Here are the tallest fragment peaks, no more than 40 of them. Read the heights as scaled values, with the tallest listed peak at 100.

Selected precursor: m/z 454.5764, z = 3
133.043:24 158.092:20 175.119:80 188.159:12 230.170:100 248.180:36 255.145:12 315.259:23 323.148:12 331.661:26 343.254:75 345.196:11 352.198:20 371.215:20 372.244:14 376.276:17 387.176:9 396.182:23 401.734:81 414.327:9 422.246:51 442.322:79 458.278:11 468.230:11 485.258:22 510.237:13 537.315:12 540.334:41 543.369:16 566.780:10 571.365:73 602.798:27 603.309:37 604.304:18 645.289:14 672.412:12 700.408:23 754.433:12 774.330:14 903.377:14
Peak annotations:
| m/z | ion |
|---|---|
| 175.119 | y1 +R |
| 331.661 | y5^2 |
| 396.182 | y6^2 +E |
| 510.237 | y8^2 +VE |
| 343.254 | b1 +(tmt)-L |
| 442.322 | b2 +V |
| 571.365 | b3 +E |
| 700.408 | b4 +E |
| 158.092 | y1-17 |
| 371.215 | y3-17 |
| 485.258 | y4-17 |
| 645.289 | y5-17 |
| 323.148 | y5-17^2 |
| 774.330 | y6-17 |
| 387.176 | y6-18^2 |
| 903.377 | y7-17 |
| 315.259 | a1 |
| 414.327 | a2 |
| 543.369 | a3 |
| 672.412 | a4 |
| 133.043 | imm C(cam) |
| 230.170 | cleaved tag |
Possible peptides:
- (tmt)-LVEEC(cam)NGRR - 99%
Mods: a TMT 6/10/11-plex tag on the N-terminus and carbamidomethylation on C5 | Molecular formula: C52[13C]4H97N18[15N]O18S | Calculated monoisotopic mass: 1360.7084 Da | Mass error: -0.8 ppm | Backbone bonds with an ion: 5 of 8 | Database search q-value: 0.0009 | Protein: Phosphatidylserine lipase ABHD16A (ABHD16A, O95870) | Protein positions: 244-252 | Taxon: Homo sapiens | Observed mass: 1360.707 Da

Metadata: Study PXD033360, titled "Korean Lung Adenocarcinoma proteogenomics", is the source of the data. Source species: Homo sapiens. Conditions of this sample: material: lung tissue; clinical group: never-smoker lung adenocarcinoma without EGFR or ALK alteration; extract: tryptic peptides, high-pH reversed-phase fraction, global proteome; fraction: 6. Digestion enzyme: trypsin. Mass spectrometer: Q Exactive. Fragmentation method: HCD.